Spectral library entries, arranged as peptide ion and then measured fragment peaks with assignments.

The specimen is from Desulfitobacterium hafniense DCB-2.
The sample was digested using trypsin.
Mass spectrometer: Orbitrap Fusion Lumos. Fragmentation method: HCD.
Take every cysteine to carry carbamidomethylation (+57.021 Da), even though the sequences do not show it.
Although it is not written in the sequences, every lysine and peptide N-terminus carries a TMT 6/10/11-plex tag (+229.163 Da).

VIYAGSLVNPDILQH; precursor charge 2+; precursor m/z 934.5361
110.072  32 <Imm-H>
156.078  83 <y1>
178.251  42
178.257  8
185.094  5 <internal-PD-CO>
195.078  4
212.105  8 <internal-NP>
213.089  35 <internal-PD>
214.120  5 <internal-VN>
220.121  6
221.105  7
230.172  31 <intact tag>
248.116  16
249.100  27
266.127  11 <y2-H2O>
267.111  34 <y2-NH3>
284.138  8 <y2>
298.179  7
301.246  23 <a1>
309.123  5
310.106  7
326.174  26 <internal-PDI>
327.133  10 <internal-NPD>
328.258  3
329.242  48 <b1>
338.718  6
362.185  3
380.196  4 <y3-NH3>
397.223  7 <y3>
401.740  5
410.746  4
411.264  3
414.331  5 <a2>
439.258  5 <internal-PDIL>
440.218  7 <internal-NPDI>
442.327  36 <b2>
456.286  3
458.283  10
510.308  3 <y4>
567.317  3 <internal-PDILQ>
577.396  8 <a3>
605.391  47 <b3>
648.432  5 <a4>
671.370  5
676.428  29 <b4>
722.389  6 <y6>
733.450  31 <b5>
790.473  4
792.487  18 <a6>
802.472  36 <b6-H2O>
820.423  4
820.482  100 <b6>
887.558  4
905.572  13
915.557  29 <b7-H2O>
1004.641  7 <a8>
1032.561  4
1032.636  55 <b8>
1101.654  4
1118.681  5 <a9>
1146.679  53 <b9>
1341.738  3 <b11-NH3>
1358.759  21 <b11>
1584.692  4
Conf.: high

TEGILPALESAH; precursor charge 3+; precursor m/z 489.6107
110.072  18 <Imm-H>
120.082  3
136.077  3
141.103  16 <internal-PA-CO>
143.119  2
156.078  53 <y1>
157.135  4 <internal-AL-CO>
169.099  21 <internal-PA>
173.151  3
175.158  2
176.161  4
178.252  10
185.130  4 <internal-AL>
188.161  2
201.125  2
209.105  3 <y2-H2O>
227.116  12 <y2>
230.172  43 <intact tag>
243.136  4 <internal-LE>
270.110  2
282.184  9 <internal-LPA>
290.161  2
303.225  2 <a1>
309.158  6
312.158  2 <internal-LES-H2O>
314.148  15 <y3>
324.672  3
330.169  3 <internal-LES>
331.221  6 <b1>
331.237  6
332.234  4
333.677  4
334.247  3
335.244  3
362.688  10 <y7^2>
365.221  2
376.279  62
383.196  3
386.263  7
411.227  5 <internal-PALE>
422.243  2
425.181  7 <y4-H2O>
432.269  4 <a2>
433.301  3
443.192  8 <y4>
454.233  2
460.265  17 <b2>
471.354  3
473.295  2
480.249  2
498.259  3 <internal-PALES>
517.287  100 <b3>
535.313  2
551.286  3
556.277  13 <y5>
569.297  3 <internal-PALESA>
602.377  54 <a4>
627.314  15 <y6>
630.372  79 <b4>
706.356  2 <y7-H2O>
714.476  4
715.462  3 <a5>
724.367  15 <y7>
743.456  15 <b5>
Conf.: high